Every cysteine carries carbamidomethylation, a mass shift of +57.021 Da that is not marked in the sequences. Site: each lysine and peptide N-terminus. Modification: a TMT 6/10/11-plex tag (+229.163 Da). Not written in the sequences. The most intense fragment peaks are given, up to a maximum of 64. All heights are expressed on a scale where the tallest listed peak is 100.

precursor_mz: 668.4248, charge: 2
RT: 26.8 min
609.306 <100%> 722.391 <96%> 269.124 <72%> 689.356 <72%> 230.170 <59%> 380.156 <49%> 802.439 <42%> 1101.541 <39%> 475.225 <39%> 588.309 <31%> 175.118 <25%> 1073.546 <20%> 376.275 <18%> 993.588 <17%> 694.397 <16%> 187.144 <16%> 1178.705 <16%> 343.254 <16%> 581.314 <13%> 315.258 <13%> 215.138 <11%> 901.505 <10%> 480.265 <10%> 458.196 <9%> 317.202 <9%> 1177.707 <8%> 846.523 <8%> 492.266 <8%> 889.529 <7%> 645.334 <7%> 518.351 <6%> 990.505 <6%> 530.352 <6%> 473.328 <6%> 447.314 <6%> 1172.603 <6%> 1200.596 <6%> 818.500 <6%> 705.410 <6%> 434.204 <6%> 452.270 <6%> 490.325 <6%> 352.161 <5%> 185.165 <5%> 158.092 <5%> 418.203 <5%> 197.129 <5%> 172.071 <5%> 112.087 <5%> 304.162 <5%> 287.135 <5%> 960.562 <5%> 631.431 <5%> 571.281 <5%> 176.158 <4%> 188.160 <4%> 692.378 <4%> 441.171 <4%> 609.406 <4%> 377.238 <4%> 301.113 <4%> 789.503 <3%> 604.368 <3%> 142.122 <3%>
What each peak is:
- 376.275: y1
- 447.314: y2
- 518.351: y3
- 631.431: y4
- 789.503: y6
- 846.523: y7
- 993.588: y8
- 343.254: b1
- 490.325: b2
- 604.368: b4
- 705.410: b5
- 818.500: b6
- 889.529: b7
- 960.562: b8
- 315.258: a1
- 230.170: tag ion
Peptide: IFGGTLAAK
Conf.: fairly confident
PTMs: only the fixed ones; Formula: C57[13C]8H108N12[15N]2O15; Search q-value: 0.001

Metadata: The origin of the sample is Gallus gallus. The sample: strain: specific-pathogen-free chicken; material: bursa of Fabricius; fraction: 8. Proteins were cut into peptides with trypsin. Run on Q Exactive Plus, fragmented with HCD.